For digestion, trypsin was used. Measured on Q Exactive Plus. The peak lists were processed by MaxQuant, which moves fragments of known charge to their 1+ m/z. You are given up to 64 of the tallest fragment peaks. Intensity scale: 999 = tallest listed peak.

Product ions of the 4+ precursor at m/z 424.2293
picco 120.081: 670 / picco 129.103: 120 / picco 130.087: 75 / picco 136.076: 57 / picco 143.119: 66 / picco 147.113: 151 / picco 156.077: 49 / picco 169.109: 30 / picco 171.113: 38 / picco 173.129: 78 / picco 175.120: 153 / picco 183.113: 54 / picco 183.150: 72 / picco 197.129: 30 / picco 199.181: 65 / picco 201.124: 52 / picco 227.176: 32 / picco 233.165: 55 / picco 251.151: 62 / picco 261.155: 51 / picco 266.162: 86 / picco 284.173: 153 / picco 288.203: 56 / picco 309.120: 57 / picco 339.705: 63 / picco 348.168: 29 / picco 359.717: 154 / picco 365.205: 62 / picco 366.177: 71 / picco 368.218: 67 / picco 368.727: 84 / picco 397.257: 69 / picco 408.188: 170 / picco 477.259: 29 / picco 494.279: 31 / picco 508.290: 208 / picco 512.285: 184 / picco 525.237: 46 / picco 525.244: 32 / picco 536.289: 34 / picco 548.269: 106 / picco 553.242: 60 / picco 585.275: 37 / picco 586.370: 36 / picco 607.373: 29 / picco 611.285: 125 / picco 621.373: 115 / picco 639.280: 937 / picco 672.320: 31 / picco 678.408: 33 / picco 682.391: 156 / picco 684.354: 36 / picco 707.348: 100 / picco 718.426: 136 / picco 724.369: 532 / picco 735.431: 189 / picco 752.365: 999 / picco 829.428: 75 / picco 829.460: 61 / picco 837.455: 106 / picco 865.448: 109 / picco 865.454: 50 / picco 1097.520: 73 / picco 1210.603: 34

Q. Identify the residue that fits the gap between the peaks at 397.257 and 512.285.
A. They sit 115.028 apart, and that matches aspartate (D) (residue mass 115.027).

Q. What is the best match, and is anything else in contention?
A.
1. RAHC[+57.0215]NLLFGLDLHK, probability 0.99

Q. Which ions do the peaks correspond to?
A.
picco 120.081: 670 [imm. F] / picco 129.103: 120 [y1-H2O] / picco 130.087: 75 [y1-NH3] / picco 136.076: 57 [?] / picco 143.119: 66 [int(GL-CO)] / picco 147.113: 151 [y1] / picco 156.077: 49 [?] / picco 169.109: 30 [?] / picco 171.113: 38 [int(GL)] / picco 173.129: 78 [?] / picco 175.120: 153 [?] / picco 183.113: 54 [?] / picco 183.150: 72 [?] / picco 197.129: 30 [?] / picco 199.181: 65 [int(LL-CO)] / picco 201.124: 52 [?] / picco 227.176: 32 [int(LL)] / picco 233.165: 55 [?] / picco 251.151: 62 [int(LH)] / picco 261.155: 51 [?] / picco 266.162: 86 [y2-H2O] / picco 284.173: 153 [y2] / picco 288.203: 56 [?] / picco 309.120: 57 [?] / picco 339.705: 63 [?] / picco 348.168: 29 [?] / picco 359.717: 154 [?] / picco 365.205: 62 [b3] / picco 366.177: 71 [int(DLH)] / picco 368.218: 67 [?] / picco 368.727: 84 [?] / picco 397.257: 69 [y3] / picco 408.188: 170 [?] / picco 477.259: 29 [?] / picco 494.279: 31 [y4-H2O] / picco 508.290: 208 [?] / picco 512.285: 184 [y4] / picco 525.237: 46 [b4] / picco 525.244: 32 [?] / picco 536.289: 34 [?] / picco 548.269: 106 [?] / picco 553.242: 60 [?] / picco 585.275: 37 [?] / picco 586.370: 36 [?] / picco 607.373: 29 [?] / picco 611.285: 125 [a5] / picco 621.373: 115 [?] / picco 639.280: 937 [b5] / picco 672.320: 31 [?] / picco 678.408: 33 [?] / picco 682.391: 156 [y6] / picco 684.354: 36 [?] / picco 707.348: 100 [?] / picco 718.426: 136 [?] / picco 724.369: 532 [a6] / picco 735.431: 189 [?] / picco 752.365: 999 [b6] / picco 829.428: 75 [?] / picco 829.460: 61 [y7] / picco 837.455: 106 [a7] / picco 865.448: 109 [b7] / picco 865.454: 50 [?] / picco 1097.520: 73 [?] / picco 1210.603: 34 [?]

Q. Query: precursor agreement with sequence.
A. Since the calculated m/z is 424.2293, the error works out to -0.1 ppm.

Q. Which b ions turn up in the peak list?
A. b3, b4, b5, b6 and b7.